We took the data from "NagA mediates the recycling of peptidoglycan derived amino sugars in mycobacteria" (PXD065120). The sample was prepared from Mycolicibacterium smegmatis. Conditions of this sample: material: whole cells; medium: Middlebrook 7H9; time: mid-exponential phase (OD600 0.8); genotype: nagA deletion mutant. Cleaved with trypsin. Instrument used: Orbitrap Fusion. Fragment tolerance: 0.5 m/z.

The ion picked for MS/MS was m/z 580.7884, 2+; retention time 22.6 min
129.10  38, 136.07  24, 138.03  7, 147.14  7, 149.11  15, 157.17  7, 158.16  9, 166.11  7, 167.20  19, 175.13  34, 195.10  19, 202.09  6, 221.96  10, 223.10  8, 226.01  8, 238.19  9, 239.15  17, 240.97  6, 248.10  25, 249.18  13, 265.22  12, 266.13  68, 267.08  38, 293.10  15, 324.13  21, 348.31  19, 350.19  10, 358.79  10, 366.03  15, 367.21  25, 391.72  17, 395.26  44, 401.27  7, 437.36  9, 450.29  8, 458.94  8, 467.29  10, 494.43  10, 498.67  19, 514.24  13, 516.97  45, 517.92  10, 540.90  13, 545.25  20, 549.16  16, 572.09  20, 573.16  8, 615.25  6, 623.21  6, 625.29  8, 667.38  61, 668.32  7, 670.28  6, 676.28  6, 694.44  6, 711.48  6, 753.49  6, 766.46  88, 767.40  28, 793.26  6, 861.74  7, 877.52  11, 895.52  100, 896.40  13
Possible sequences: {"AGHEVTVYER": 0.99}
Mass error: +0.1 ppm; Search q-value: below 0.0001; Protein's organism: Mycolicibacterium smegmatis
Ion assignments:
b2: 129.10
immonium Y: 136.07
y1-H2O: 157.17
y1-NH3: 158.16
y1: 175.13
a3: 238.19
b3-H2O: 248.10
b3: 266.13
a4: 367.21
b4: 395.26
y3: 467.29
y8 2+: 516.97
parent-H2O 2+: 572.09
y5: 667.38
y5 M+1: 668.32
b7-H2O: 676.28
b7: 694.44
y6: 766.46
y6 M+1: 767.40
y7-H2O: 877.52
y7: 895.52
y7 M+1: 896.40